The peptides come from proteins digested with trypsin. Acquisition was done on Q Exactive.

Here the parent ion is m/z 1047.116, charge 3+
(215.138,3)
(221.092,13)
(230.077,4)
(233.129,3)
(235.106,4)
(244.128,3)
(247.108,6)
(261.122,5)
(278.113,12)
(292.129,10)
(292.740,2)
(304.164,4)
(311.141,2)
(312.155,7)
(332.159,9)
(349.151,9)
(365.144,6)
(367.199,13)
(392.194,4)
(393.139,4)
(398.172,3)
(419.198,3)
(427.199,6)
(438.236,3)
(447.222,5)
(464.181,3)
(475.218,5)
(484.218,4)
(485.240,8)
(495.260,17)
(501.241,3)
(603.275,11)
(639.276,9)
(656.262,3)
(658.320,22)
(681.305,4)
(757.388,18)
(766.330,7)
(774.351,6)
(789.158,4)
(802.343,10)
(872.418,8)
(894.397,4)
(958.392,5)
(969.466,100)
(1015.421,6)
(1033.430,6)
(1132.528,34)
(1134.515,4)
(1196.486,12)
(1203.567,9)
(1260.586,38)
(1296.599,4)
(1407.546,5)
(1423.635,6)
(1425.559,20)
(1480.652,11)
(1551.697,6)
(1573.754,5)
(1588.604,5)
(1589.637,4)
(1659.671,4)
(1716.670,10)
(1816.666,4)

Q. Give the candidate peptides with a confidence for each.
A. YPAYSGYSSGYN(+0.98)GGYAGYGAYPDVYGAYGK (95%)

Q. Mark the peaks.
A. 221.092: int. GY; 230.077: int. N(+0.98)GG; 233.129: a2; 235.106: int. AY; 261.122: b2; 278.113: int. GGY; 292.129: int. GYA; 304.164: a3; 312.155: int. PDV; 332.159: b3; 349.151: int. GGYA; 367.199: y3; 393.139: int. GYN(+0.98)G; 438.236: y4; 475.218: int. YPDV; 485.240: y9++; 495.260: y5; 603.275: int. PDVYGA; 639.276: b6; 658.320: y6; 757.388: y7; 802.343: b7; 872.418: y8; 958.392: b9-H2O; 969.466: y9; 1015.421: b10-H2O; 1033.430: b10; 1132.528: y10; 1196.486: b11; 1203.567: y11; 1260.586: y12; 1407.546: b14-H2O; 1423.635: y13; 1425.559: b14; 1480.652: y14; 1551.697: y15; 1588.604: b15; 1659.671: b16; 1716.670: b17

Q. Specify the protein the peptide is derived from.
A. Keratin-associated protein 19-2-like isoform X1 (LOC103514844, A0A1S4EIP7), residues 124 to 153.